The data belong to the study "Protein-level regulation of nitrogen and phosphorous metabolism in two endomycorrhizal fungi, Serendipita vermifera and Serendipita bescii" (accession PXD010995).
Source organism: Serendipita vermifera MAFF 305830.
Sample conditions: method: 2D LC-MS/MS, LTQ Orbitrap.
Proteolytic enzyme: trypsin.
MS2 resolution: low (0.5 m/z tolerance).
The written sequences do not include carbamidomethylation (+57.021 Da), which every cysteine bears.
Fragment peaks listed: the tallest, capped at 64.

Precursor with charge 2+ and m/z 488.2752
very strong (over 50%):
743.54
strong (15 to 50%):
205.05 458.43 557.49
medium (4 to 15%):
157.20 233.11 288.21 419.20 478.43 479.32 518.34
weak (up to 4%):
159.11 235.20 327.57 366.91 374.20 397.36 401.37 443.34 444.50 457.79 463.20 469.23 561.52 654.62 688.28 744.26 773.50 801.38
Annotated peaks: 288.21 is y2 +IR; 401.37 is y3 +L; 458.43 is y4 +G; 557.49 is y5 +V; 743.54 is y6 +W; 233.11 is b2 +TM; 419.20 is b3 +W; 518.34 is b4 +V; 801.38 is b7 +GLI; 157.20 is y1-H2O; 205.05 is a2; 159.11 is immonium W
Sequence: TMWVGLIR 0.99
Modified residues: none | Molecular formula: C45H74N12O10S | Share of listed intensity explained: 86%